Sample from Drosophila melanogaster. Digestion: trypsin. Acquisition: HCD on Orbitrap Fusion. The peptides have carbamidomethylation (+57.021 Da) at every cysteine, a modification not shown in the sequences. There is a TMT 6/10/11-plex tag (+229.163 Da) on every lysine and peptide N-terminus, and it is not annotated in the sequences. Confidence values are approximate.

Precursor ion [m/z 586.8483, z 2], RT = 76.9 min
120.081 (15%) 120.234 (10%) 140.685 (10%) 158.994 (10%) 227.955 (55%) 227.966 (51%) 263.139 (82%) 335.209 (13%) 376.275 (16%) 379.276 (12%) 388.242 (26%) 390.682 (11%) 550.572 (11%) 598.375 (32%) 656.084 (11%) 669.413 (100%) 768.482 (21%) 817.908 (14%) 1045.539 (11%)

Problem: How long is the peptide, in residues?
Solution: 10 residues long.

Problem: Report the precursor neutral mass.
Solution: 1171.682 Da, obtained as 2 × (m/z − 1.00728).

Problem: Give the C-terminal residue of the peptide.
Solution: Phenylalanine, i.e. F.

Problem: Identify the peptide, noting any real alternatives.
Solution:
1. SAPLAVAAPF - 99%

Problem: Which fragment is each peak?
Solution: {"y2": 263.139, "b2": 388.242, "b4": 598.375, "b5": 669.413, "b6": 768.482, "immonium F": 120.081}